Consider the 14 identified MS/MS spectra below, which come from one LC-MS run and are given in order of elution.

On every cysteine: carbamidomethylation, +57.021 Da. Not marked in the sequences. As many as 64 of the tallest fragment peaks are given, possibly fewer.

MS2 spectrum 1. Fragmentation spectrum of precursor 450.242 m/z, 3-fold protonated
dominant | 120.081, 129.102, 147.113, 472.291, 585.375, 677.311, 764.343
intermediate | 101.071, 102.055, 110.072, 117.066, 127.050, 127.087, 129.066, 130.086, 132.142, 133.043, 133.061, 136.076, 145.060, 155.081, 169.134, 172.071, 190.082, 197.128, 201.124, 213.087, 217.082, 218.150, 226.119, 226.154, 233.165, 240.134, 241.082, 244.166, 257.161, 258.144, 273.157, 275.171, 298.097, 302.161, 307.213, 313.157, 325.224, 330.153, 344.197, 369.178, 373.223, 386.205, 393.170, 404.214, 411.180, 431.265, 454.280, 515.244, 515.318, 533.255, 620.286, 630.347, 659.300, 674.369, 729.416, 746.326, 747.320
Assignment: KPVFISGSEEQK
Posterior probability: 99%
Mods: none | Monoisotopic mass: 1347.7034 Da | Share of listed intensity explained: 70%
Ion assignments: 147.113 -> y1, 275.171 -> y2, 404.214 -> y3, 533.255 -> y4, 620.286 -> y5, 677.311 -> y6, 764.343 -> y7, 226.154 -> b2, 325.224 -> b3, 472.291 -> b4, 585.375 -> b5, 129.102 -> y1-H2O, 130.086 -> y1-NH3, 257.161 -> y2-H2O, 258.144 -> y2-NH3, 386.205 -> y3-H2O, 515.244 -> y4-H2O, 659.300 -> y6-H2O, 330.153 -> y6-H2O^2+, 746.326 -> y7-H2O, 747.320 -> y7-NH3, 307.213 -> b3-H2O, 454.280 -> b4-H2O, 117.066 -> int. SG-CO, 127.050 -> int. SG-H2O, 145.060 -> int. SG, 169.134 -> int. PV-CO, 197.128 -> int. PV, 201.124 -> int. IS, 217.082 -> int. SE, 344.197 -> int. PVF, 101.071 -> immonium Q, 102.055 -> immonium E, 120.081 -> immonium F

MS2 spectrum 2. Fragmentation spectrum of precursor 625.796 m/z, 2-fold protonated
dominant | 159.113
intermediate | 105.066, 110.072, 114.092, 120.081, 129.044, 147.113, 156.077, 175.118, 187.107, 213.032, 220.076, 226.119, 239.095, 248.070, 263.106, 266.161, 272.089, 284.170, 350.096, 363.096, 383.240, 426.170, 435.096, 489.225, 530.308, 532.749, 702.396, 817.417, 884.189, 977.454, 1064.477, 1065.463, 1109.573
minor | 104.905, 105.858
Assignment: SVSCDTAFVHK
Posterior probability: 99%
Mods: only the fixed ones | Monoisotopic mass: 1249.5761 Da | Share of listed intensity explained: 69%
Ion assignments: 147.113 -> y1, 284.170 -> y2, 383.240 -> y3, 530.308 -> y4, 702.396 -> y6, 817.417 -> y7, 977.454 -> y8, 489.225 -> y8^2+, 1064.477 -> y9, 532.749 -> y9^2+, 187.107 -> b2, 266.161 -> y2-H2O, 159.113 -> a2, 220.076 -> int. SC-CO, 248.070 -> int. SC, 363.096 -> int. SCD, 110.072 -> immonium H, 120.081 -> immonium F

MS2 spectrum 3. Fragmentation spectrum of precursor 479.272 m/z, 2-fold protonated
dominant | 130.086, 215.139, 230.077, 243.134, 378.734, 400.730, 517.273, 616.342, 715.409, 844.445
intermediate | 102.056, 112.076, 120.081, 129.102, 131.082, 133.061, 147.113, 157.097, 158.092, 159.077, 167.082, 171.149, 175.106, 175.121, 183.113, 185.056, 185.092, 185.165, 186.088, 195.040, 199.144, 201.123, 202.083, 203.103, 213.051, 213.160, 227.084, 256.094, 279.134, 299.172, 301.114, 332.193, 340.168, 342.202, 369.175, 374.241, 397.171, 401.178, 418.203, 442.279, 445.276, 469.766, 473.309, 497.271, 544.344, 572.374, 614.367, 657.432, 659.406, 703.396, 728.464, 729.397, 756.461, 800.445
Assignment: DNALVIGQK
Posterior probability: 99%
Mods: none | Monoisotopic mass: 956.5291 Da | Share of listed intensity explained: 23%
Ion assignments: 147.113 -> y1, 332.193 -> y3, 445.276 -> y4, 544.344 -> y5, 657.432 -> y6, 728.464 -> y7, 230.077 -> b2, 301.114 -> b3, 129.102 -> y1-H2O, 130.086 -> y1-NH3, 213.051 -> b2-NH3, 397.171 -> b4-NH3, 202.083 -> a2, 299.172 -> int. NAL

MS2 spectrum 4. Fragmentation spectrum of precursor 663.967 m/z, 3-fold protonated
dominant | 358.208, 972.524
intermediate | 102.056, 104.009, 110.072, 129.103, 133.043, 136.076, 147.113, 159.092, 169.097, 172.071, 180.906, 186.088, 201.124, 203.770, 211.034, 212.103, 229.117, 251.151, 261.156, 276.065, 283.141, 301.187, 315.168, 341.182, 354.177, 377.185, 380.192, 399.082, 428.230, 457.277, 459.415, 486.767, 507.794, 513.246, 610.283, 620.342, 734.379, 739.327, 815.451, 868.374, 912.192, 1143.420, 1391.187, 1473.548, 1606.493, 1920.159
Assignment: LHETEEECDLNYVPNK
Posterior probability: 99%
Mods: only the fixed ones | Monoisotopic mass: 1988.8786 Da | Share of listed intensity explained: 62%
Ion assignments: 147.113 -> y1, 261.156 -> y2, 358.208 -> y3, 457.277 -> y4, 620.342 -> y5, 734.379 -> y6, 251.151 -> b2, 380.192 -> b3, 610.283 -> b5, 739.327 -> b6, 868.374 -> b7, 1143.420 -> b9, 129.103 -> y1-H2O, 341.182 -> y3-NH3, 201.124 -> int. DL-CO, 212.103 -> int. PN, 229.117 -> int. DL, 276.065 -> int. CD, 377.185 -> int. NYV, 102.056 -> immonium E, 110.072 -> immonium H, 133.043 -> immonium C(cam), 136.076 -> immonium Y

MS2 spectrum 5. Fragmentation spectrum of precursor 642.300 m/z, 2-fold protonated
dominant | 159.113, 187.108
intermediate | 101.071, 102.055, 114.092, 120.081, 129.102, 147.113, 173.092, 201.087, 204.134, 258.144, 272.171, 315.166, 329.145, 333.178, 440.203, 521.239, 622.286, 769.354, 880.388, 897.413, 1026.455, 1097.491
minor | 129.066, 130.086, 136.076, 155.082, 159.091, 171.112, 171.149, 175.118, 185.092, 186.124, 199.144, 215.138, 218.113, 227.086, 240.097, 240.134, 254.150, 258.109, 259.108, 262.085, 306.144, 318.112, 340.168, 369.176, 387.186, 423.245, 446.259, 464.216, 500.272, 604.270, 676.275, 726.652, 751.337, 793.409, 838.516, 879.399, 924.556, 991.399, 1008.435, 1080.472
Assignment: SVAEQFTGMEGK
Posterior probability: 99%
Mods: none | Monoisotopic mass: 1282.5864 Da | Share of listed intensity explained: 86%
Ion assignments: 147.113 -> y1, 204.134 -> y2, 333.178 -> y3, 464.216 -> y4, 521.239 -> y5, 622.286 -> y6, 769.354 -> y7, 897.413 -> y8, 1026.455 -> y9, 1097.491 -> y10, 187.108 -> b2, 258.144 -> b3, 387.186 -> b4, 1080.472 -> b10, 129.102 -> y1-H2O, 130.086 -> y1-NH3, 186.124 -> y2-H2O, 315.166 -> y3-H2O, 604.270 -> y6-H2O, 751.337 -> y7-H2O, 879.399 -> y8-H2O, 880.388 -> y8-NH3, 440.203 -> y8-H2O^2+, 1008.435 -> y9-H2O, 240.134 -> b3-H2O, 369.176 -> b4-H2O, 159.113 -> a2, 171.112 -> int. VA, 173.092 -> int. AE-CO, 201.087 -> int. AE, 240.097 -> int. EQ-H2O, 258.109 -> int. EQ, 306.144 -> int. FTG, 318.112 -> int. GME, 329.145 -> int. AEQ, 101.071 -> immonium Q, 102.055 -> immonium E, 120.081 -> immonium F

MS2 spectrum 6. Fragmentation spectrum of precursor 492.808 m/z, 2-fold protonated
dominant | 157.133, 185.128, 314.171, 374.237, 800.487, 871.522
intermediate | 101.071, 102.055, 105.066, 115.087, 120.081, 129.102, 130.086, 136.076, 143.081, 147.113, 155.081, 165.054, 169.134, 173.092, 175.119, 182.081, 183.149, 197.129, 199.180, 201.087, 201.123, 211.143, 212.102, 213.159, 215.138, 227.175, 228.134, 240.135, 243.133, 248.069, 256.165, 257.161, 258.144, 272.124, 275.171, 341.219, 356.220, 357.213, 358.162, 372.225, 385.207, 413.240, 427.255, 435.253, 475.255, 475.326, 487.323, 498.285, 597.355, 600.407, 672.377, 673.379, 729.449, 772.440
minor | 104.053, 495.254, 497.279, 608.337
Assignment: IAAEILVQK
Posterior probability: 99%
Mods: none | Monoisotopic mass: 983.6015 Da | Share of listed intensity explained: 74%
Ion assignments: 147.113 -> y1, 275.171 -> y2, 374.237 -> y3, 487.323 -> y4, 600.407 -> y5, 729.449 -> y6, 800.487 -> y7, 871.522 -> y8, 185.128 -> b2, 256.165 -> b3, 385.207 -> b4, 129.102 -> y1-H2O, 130.086 -> y1-NH3, 257.161 -> y2-H2O, 258.144 -> y2-NH3, 357.213 -> y3-NH3, 356.220 -> y6-H2O^2+, 427.255 -> y8-H2O^2+, 157.133 -> a2, 115.087 -> int. AA-CO, 143.081 -> int. AA, 173.092 -> int. AE-CO, 199.180 -> int. IL-CO, 201.087 -> int. AE, 213.159 -> int. LV, 215.138 -> int. EI-CO, 227.175 -> int. IL, 228.134 -> int. VQ, 243.133 -> int. EI, 272.124 -> int. AAE, 314.171 -> int. AEI, 341.219 -> int. LVQ, 101.071 -> immonium Q, 102.055 -> immonium E

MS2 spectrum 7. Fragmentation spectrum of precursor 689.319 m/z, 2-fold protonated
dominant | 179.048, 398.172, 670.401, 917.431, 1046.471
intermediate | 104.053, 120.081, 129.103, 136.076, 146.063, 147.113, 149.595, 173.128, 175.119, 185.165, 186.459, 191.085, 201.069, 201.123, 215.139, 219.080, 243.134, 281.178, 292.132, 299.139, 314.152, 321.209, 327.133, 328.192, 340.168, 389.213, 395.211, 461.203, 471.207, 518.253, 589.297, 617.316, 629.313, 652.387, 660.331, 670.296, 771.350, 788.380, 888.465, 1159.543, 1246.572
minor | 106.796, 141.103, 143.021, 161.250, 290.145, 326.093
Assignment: MSIEEQAAEVDR
Posterior probability: 99%
Mods: none | Monoisotopic mass: 1376.6242 Da | Share of listed intensity explained: 46%
Ion assignments: 175.119 -> y1, 290.145 -> y2, 389.213 -> y3, 518.253 -> y4, 589.297 -> y5, 660.331 -> y6, 788.380 -> y7, 917.431 -> y8, 1046.471 -> y9, 1159.543 -> y10, 1246.572 -> y11, 219.080 -> b2, 461.203 -> b4, 771.350 -> y7-NH3, 201.069 -> b2-H2O, 314.152 -> b3-H2O, 191.085 -> a2, 173.128 -> int. SI-CO, 201.123 -> int. SI, 215.139 -> int. IE-CO, 243.134 -> int. IE, 104.053 -> immonium M

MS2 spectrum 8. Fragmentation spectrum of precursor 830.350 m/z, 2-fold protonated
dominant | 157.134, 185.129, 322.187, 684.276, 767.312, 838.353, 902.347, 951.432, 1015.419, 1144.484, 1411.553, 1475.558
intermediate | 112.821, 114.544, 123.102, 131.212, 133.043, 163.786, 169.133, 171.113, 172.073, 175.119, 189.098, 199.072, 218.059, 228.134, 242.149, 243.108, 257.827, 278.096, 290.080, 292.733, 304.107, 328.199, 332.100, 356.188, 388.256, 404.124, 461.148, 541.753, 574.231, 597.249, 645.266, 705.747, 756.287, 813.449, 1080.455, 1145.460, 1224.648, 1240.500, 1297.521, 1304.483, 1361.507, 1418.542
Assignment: ALGGGCELAM(+15.99)SCDFR
Posterior probability: 99%
Mods: oxidation on M10 | Monoisotopic mass: 1658.6851 Da | Share of listed intensity explained: 77%
Ion assignments: 175.119 -> y1, 322.187 -> y2, 597.249 -> y4, 684.276 -> y5, 902.347 -> y7, 1015.419 -> y8, 1144.484 -> y9, 1304.483 -> y10, 1361.507 -> y11, 1418.542 -> y12, 1475.558 -> y13, 185.129 -> b2, 242.149 -> b3, 356.188 -> b5, 645.266 -> b7, 767.312 -> y6-CH4SO, 838.353 -> y7-CH4SO, 951.432 -> y8-CH4SO, 1240.500 -> y10-CH4SO, 1297.521 -> y11-CH4SO, 157.134 -> a2, 328.199 -> a5, 171.113 -> int. LG, 172.073 -> int. GGG, 218.059 -> int. GC, 228.134 -> int. LGG, 290.080 -> int. CE, 332.100 -> int. GGGC, 404.124 -> int. GGCE, 133.043 -> immonium C(cam)

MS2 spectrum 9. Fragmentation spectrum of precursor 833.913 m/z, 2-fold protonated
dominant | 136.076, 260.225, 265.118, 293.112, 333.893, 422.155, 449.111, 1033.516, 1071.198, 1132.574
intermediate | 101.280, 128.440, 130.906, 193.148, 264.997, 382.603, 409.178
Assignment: YEELVEIQTQTGEK
Posterior probability: 90%
Mods: none | Monoisotopic mass: 1665.8097 Da | Share of listed intensity explained: 57%
Ion assignments: 1033.516 -> y9, 1132.574 -> y10, 293.112 -> b2, 422.155 -> b3, 265.118 -> a2, 136.076 -> immonium Y

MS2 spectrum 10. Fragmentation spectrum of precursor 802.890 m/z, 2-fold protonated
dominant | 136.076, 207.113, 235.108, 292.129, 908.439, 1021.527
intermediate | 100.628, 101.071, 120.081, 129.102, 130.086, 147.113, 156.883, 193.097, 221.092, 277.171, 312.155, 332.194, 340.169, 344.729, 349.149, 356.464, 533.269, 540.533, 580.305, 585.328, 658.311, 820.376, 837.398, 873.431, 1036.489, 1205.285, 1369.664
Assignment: AYGYQIAQETFGQK picked at isotope +1
Posterior probability: 99%
Mods: none | Monoisotopic mass: 1602.7678 Da | Share of listed intensity explained: 75%
Ion assignments: 147.113 -> y1, 332.194 -> y3, 580.305 -> y5, 837.398 -> y7, 908.439 -> y8, 1021.527 -> y9, 1369.664 -> y12, 235.108 -> b2, 292.129 -> b3, 129.102 -> y1-H2O, 130.086 -> y1-NH3, 820.376 -> y7-NH3, 207.113 -> a2, 193.097 -> int. YG-CO, 221.092 -> int. YG, 349.149 -> int. GYQ, 101.071 -> immonium Q, 120.081 -> immonium F, 136.076 -> immonium Y

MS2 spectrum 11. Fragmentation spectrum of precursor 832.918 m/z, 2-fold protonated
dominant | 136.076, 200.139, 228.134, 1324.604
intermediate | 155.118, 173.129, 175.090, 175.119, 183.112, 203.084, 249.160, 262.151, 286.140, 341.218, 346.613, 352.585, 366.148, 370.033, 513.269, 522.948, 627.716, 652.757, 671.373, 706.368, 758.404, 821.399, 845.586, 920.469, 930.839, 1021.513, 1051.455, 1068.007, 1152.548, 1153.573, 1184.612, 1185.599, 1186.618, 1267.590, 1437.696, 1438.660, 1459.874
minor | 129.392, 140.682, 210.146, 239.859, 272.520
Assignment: NIIGDMTVDETLTSR
Posterior probability: 90%
Mods: none | Monoisotopic mass: 1663.8087 Da | Share of listed intensity explained: 51%
Ion assignments: 175.119 -> y1, 262.151 -> y2, 706.368 -> y6, 821.399 -> y7, 920.469 -> y8, 1021.513 -> y9, 1152.548 -> y10, 1267.590 -> y11, 1324.604 -> y12, 1437.696 -> y13, 228.134 -> b2, 341.218 -> b3, 513.269 -> b5, 200.139 -> a2, 286.140 -> int. IGD

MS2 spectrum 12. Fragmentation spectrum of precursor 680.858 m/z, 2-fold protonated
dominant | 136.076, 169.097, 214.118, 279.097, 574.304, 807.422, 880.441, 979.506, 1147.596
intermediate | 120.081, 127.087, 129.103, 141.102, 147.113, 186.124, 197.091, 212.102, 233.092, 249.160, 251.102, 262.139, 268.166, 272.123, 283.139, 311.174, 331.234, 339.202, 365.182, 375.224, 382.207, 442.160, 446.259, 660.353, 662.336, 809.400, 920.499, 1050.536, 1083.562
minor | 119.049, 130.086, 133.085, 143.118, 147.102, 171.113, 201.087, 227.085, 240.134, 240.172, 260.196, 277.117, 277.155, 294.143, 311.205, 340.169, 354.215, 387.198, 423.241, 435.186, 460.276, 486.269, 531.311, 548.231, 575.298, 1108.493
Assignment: VNPAVAFSEALDK
Posterior probability: 99%
Mods: none | Monoisotopic mass: 1359.7034 Da | Share of listed intensity explained: 46%
Ion assignments: 147.113 -> y1, 262.139 -> y2, 375.224 -> y3, 446.259 -> y4, 575.298 -> y5, 662.336 -> y6, 809.400 -> y7, 880.441 -> y8, 979.506 -> y9, 1050.536 -> y10, 1147.596 -> y11, 574.304 -> y11^2+, 214.118 -> b2, 311.174 -> b3, 382.207 -> b4, 129.103 -> y1-H2O, 130.086 -> y1-NH3, 197.091 -> b2-NH3, 294.143 -> b3-NH3, 365.182 -> b4-NH3, 186.124 -> a2, 354.215 -> a4, 268.166 -> int. PAV, 283.139 -> int. NPA, 339.202 -> int. PAVA, 435.186 -> int. AFSE, 486.269 -> int. PAVAF, 120.081 -> immonium F

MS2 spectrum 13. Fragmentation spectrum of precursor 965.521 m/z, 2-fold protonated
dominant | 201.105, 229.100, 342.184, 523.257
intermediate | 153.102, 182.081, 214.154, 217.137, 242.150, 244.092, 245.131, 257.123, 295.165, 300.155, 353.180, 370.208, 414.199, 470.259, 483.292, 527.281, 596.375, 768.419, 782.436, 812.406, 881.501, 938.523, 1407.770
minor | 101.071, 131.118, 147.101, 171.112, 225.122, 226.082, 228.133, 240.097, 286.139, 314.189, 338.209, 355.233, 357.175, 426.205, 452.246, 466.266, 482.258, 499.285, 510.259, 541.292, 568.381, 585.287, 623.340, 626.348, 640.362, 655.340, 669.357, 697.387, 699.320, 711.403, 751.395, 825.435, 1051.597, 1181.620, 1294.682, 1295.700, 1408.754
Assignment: LQQLIDAVGIENIPMIY
Posterior probability: 99%
Mods: none | Monoisotopic mass: 1929.0281 Da | Share of listed intensity explained: 45%
Ion assignments: 182.081 -> y1, 295.165 -> y2, 426.205 -> y3, 523.257 -> y4, 242.150 -> b2, 370.208 -> b3, 483.292 -> b4, 596.375 -> b5, 711.403 -> b6, 782.436 -> b7, 881.501 -> b8, 938.523 -> b9, 1407.770 -> b13, 225.122 -> b2-NH3, 353.180 -> b3-NH3, 466.266 -> b4-NH3, 214.154 -> a2, 568.381 -> a5, 228.133 -> int. AVG, 286.139 -> int. DAV, 300.155 -> int. IDA, 342.184 -> int. IPM, 355.233 -> int. QLI, 357.175 -> int. IEN, 414.199 -> int. GIEN, 470.259 -> int. QLID, 101.071 -> immonium Q

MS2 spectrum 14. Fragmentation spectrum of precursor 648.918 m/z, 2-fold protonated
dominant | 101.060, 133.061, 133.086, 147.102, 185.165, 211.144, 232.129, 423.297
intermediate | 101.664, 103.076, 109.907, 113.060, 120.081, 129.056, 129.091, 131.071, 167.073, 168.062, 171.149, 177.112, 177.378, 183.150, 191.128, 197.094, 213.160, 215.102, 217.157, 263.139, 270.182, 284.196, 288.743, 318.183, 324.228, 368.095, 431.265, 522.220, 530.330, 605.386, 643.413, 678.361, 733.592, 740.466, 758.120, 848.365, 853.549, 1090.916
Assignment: VLGLFIPLIVVN
Posterior probability: 99%
Mods: none | Monoisotopic mass: 1295.8217 Da | Share of listed intensity explained: 44%
Ion assignments: 133.061 -> y1, 232.129 -> y2, 213.160 -> b2, 270.182 -> b3, 530.330 -> b5, 643.413 -> b6, 740.466 -> b7, 853.549 -> b8, 215.102 -> y2-NH3, 185.165 -> a2, 284.196 -> int. LGL, 318.183 -> int. GLF, 324.228 -> int. IPL, 423.297 -> int. PLIV, 431.265 -> int. LGLF, 120.081 -> immonium F

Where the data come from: Enzymatic digestion was performed using trypsin. The mass spectrometer used was Q Exactive HF, with HCD as the fragmentation method.